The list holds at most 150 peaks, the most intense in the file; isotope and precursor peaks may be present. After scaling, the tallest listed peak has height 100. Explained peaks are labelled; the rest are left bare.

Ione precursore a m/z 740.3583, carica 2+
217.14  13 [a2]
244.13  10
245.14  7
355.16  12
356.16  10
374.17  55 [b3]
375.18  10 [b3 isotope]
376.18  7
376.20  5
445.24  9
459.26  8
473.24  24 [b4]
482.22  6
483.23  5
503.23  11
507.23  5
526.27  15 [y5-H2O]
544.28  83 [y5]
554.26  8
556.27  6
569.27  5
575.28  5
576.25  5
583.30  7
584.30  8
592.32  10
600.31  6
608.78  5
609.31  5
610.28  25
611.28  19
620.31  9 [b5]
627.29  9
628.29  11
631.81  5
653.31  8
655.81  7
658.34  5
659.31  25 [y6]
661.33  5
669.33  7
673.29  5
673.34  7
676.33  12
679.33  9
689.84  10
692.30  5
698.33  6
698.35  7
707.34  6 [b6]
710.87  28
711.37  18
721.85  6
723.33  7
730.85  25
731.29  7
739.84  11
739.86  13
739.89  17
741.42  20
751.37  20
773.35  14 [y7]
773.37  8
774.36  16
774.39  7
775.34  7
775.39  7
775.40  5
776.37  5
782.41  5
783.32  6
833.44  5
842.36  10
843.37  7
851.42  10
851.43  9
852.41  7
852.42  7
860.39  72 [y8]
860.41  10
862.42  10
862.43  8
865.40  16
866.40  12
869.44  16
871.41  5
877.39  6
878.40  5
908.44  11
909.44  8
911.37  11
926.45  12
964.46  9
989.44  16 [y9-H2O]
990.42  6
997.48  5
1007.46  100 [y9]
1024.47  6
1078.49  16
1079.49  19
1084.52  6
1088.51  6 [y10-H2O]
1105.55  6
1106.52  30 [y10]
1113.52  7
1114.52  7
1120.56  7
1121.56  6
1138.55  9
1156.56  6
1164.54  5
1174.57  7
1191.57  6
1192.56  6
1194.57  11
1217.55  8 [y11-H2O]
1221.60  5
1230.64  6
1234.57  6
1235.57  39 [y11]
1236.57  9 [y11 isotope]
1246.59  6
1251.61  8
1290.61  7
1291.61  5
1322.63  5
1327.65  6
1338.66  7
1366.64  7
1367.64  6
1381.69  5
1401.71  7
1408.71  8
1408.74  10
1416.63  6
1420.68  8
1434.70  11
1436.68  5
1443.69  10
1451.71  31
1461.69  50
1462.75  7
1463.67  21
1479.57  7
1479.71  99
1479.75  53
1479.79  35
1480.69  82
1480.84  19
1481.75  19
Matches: {"MIEVFSNDPANSR": "probable, 90%"}
PTMs: none
Formula: C62H98N18O22S
Matched intensity: 27%
Bond coverage: 7 of 12
Observed mass: 1478.702 Da
Residues the ladder does not order: M1-I2, P9-R13

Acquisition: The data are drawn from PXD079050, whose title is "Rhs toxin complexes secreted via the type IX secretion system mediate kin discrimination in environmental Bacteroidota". Biological source: Chryseobacterium nematophagum. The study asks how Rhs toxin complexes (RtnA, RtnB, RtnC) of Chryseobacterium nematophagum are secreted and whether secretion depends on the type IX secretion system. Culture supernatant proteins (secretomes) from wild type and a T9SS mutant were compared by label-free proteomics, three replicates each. Sample conditions: material: culture supernatant (secreted proteins); time: overnight culture; extract: TCA precipitation. Digested with trypsin. Data acquired on timsTOF HT.